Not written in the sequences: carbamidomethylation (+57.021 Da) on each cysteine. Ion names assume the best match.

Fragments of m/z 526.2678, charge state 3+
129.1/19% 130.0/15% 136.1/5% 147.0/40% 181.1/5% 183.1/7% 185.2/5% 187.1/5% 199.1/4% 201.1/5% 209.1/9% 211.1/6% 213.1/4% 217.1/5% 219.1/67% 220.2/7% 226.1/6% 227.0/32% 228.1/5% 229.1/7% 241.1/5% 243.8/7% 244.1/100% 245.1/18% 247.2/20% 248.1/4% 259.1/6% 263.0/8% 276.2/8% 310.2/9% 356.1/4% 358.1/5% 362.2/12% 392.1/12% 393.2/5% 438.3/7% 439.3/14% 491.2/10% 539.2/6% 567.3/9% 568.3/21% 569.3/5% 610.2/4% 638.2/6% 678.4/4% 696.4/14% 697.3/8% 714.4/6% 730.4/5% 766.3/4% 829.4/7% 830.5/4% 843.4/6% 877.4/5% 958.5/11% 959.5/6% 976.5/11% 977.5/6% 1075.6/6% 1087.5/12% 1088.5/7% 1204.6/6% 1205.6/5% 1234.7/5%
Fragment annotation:
- y2, 244.1
- a2, 219.1
- y1, 147.0
- y2-NH3, 227.0
- b2, 247.2
- y1-H2O, 129.1
- y6-H2O, 696.4
- b3, 362.2
- b8, 976.5
- b8-H2O, 958.5
- b4, 491.2
- b2-H2O, 229.1
- y6, 714.4
- b5, 638.2
- b8 13C, 977.5
- y2-H2O, 226.1
- b10, 1204.6
- b9, 1075.6
- y12-H2O++, 730.4
- b10 13C, 1205.6
- y3-NH3, 356.1
- b6, 766.3
- a5, 610.2
Peptide: VFDEFKPLVEEPQ, secure, 99%
Modifications: none
Molecular formula: C74H109N15O23
Theoretical neutral mass: 1575.7821 Da
Share of listed intensity explained: 57%
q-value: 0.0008
Organism: Homo sapiens
Measured neutral mass: 1575.782 Da
Peptide ends: one end was not made by the enzyme
Order not shown by the fragments: V1-F2

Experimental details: This one is from Homo sapiens. Pilot clinical proteomics study testing whether proteins measured in residual ThinPrep cervical cytology samples (notably MCM3 and EVPL) can discriminate women with no lesion (NILM), ASC-US and low-grade lesion or worse (≥LSIL). These runs are the label-free DDA shotgun analyses of individual patient ThinPrep samples, measured in monthly batches on two Orbitrap instruments; targeted PRM was used for quantification. Sample details: material: cervical cytology cells (ThinPrep liquid-based sample); method: Orbitrap Fusion Lumos, DDA. The protease here was trypsin. Fragment m/z values are accurate only to about 0.5.